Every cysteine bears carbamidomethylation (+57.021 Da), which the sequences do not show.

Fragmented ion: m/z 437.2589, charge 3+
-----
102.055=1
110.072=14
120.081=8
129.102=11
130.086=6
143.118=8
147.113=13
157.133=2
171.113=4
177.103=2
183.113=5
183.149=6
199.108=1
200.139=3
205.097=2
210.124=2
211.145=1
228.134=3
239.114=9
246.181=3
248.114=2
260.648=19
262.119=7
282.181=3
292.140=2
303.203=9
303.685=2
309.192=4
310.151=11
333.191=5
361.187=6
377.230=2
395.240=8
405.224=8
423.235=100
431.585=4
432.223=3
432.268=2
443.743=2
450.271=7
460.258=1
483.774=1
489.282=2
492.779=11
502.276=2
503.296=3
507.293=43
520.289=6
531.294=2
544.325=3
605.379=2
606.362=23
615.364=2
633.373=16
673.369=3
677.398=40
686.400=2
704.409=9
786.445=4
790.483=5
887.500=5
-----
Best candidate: HTALPIAVGFGVK [secure]
Chemical formula: C62H100N16O15
Monoisotopic mass: 1308.7554 Da
Intensity explained: 86%
Bond coverage: 11 of 12
Protein match: Tryptophan synthase alpha chain (trpA, A0ABX6ELJ0)
Location: 204-216
Neutral mass: 1308.755 Da
Residues whose order the peaks leave open: H1-T2
Ions assigned: 147.113 = y1+ | 246.181 = y2+ | 303.203 = y3+ | 450.271 = y4+ | 507.293 = y5+ | 606.362 = y6+ | 303.685 = y6++ | 677.398 = y7+ | 790.483 = y8+ | 239.114 = b2+ | 310.151 = b3+ | 423.235 = b4+ | 520.289 = b5+ | 260.648 = b5++ | 633.373 = b6+ | 704.409 = b7+ | 129.102 = y1-H2O+ | 130.086 = y1-NH3+ | 292.140 = b3-H2O+ | 405.224 = b4-H2O+ | 502.276 = b5-H2O+ | 615.364 = b6-H2O+ | 686.400 = b7-H2O+ | 395.240 = a4+ | 605.379 = a6+ | 431.585 = p-NH3+++ | 143.118 = int AV-CO | 171.113 = int AV | 177.103 = int GF-CO | 183.149 = int LP-CO | 205.097 = int GF | 211.145 = int LP | 228.134 = int AVG | 262.119 = int GFG | 282.181 = int ALP | 361.187 = int VGFG | 110.072 = immonium H | 120.081 = immonium F

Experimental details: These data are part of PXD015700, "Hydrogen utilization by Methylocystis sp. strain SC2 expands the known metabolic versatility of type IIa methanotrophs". Source organism: Methylocystis hydrogenophila. For digestion, trypsin was used. Recorded on Q Exactive.